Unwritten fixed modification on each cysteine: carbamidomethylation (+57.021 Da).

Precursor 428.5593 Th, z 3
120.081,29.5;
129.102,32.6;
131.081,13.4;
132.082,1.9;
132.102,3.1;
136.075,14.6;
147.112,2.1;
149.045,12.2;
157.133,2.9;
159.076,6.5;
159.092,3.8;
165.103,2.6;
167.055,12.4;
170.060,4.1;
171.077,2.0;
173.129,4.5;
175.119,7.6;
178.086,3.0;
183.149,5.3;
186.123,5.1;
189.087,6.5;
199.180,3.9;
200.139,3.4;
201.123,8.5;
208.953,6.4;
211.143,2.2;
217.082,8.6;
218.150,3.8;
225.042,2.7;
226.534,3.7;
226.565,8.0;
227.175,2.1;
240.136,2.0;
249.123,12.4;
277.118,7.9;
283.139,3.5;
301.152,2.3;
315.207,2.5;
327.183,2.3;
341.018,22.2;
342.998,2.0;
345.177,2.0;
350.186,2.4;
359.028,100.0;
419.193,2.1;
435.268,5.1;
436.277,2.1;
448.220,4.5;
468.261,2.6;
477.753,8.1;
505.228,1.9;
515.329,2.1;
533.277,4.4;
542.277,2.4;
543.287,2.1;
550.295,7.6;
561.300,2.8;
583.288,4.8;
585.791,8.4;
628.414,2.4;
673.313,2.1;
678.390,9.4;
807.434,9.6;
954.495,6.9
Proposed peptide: LSEFEKDFIR [0.99]
Calculated mass: 1282.6558 Da
Error: +0.2 ppm
Explained intensity: 23%
Termini: one end was not made by the enzyme
Order taken from the database: F8-I9
Explained peaks:
120.081,29.5 <immonium F>;
129.102,32.6 <?>;
131.081,13.4 <?>;
132.082,1.9 <?>;
132.102,3.1 <?>;
136.075,14.6 <?>;
147.112,2.1 <?>;
149.045,12.2 <?>;
157.133,2.9 <?>;
159.076,6.5 <?>;
159.092,3.8 <?>;
165.103,2.6 <?>;
167.055,12.4 <?>;
170.060,4.1 <?>;
171.077,2.0 <?>;
173.129,4.5 <a2>;
175.119,7.6 <y1>;
178.086,3.0 <?>;
183.149,5.3 <?>;
186.123,5.1 <?>;
189.087,6.5 <?>;
199.180,3.9 <?>;
200.139,3.4 <?>;
201.123,8.5 <b2>;
208.953,6.4 <?>;
211.143,2.2 <?>;
217.082,8.6 <?>;
218.150,3.8 <?>;
225.042,2.7 <?>;
226.534,3.7 <?>;
226.565,8.0 <?>;
227.175,2.1 <?>;
240.136,2.0 <?>;
249.123,12.4 <?>;
277.118,7.9 <?>;
283.139,3.5 <?>;
301.152,2.3 <?>;
315.207,2.5 <?>;
327.183,2.3 <?>;
341.018,22.2 <?>;
342.998,2.0 <?>;
345.177,2.0 <?>;
350.186,2.4 <?>;
359.028,100.0 <?>;
419.193,2.1 <?>;
435.268,5.1 <y3>;
436.277,2.1 <?>;
448.220,4.5 <?>;
468.261,2.6 <?>;
477.753,8.1 <y7(2+)>;
505.228,1.9 <?>;
515.329,2.1 <?>;
533.277,4.4 <y4-NH3>;
542.277,2.4 <y8(2+)>;
543.287,2.1 <?>;
550.295,7.6 <y4>;
561.300,2.8 <?>;
583.288,4.8 <?>;
585.791,8.4 <y9(2+)>;
628.414,2.4 <?>;
673.313,2.1 <?>;
678.390,9.4 <y5>;
807.434,9.6 <y6>;
954.495,6.9 <y7>

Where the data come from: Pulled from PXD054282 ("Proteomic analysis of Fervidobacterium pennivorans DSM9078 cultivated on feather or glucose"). The sample was prepared from Fervidobacterium pennivorans DSM 9078. Sample conditions: strain: DSM 9078; genome: CP003260. Protease: trypsin. The measurements were made on Orbitrap Exploris 480.